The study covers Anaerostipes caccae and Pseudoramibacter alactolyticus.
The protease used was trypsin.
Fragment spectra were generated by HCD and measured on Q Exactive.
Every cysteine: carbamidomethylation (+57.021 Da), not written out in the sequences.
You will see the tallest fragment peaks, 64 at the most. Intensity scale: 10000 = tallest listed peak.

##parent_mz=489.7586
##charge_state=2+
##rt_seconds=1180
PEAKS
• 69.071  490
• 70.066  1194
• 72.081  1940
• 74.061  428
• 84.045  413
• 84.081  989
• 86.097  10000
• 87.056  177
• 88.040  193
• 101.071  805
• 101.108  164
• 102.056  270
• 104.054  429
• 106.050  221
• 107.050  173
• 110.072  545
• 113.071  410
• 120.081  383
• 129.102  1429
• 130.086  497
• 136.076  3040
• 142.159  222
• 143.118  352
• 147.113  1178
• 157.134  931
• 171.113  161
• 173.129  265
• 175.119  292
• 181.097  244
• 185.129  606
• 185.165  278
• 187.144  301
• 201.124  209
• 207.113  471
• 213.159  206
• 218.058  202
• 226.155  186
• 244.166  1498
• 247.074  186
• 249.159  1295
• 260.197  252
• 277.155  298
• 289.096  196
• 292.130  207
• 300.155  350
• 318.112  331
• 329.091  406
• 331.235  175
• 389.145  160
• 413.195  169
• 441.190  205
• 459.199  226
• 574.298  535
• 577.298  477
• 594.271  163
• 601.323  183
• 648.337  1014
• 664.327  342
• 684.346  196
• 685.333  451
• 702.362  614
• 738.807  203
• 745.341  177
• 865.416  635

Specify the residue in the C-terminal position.
Lysine (K)

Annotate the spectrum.
P immonium = 70.066 | Q-NH3 immonium = 84.045 | K-NH3 immonium = 84.081 | L/I immonium = 86.097 | Q immonium = 101.071 | K immonium = 101.108 | y1-H2O = 129.102 | y1-NH3 = 130.086 | Y immonium = 136.076 | internal-GL-CO = 143.118 | y1 = 147.113 | internal-GL = 171.113 | internal-CG = 218.058 | y2-H2O = 226.155 | y2 = 244.166 | a2 = 249.159 | b2 = 277.155 | internal-QC = 289.096 | internal-YQ = 292.130 | internal-QCGL = 459.199 | y5 = 574.298 | y6-NH3 = 685.333 | y6 = 702.362 | y7 = 865.416

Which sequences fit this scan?
1) IYQCGLPK - 98%

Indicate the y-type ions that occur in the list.
y1, y2, y5, y6 and y7.

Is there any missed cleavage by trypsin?
None were missed.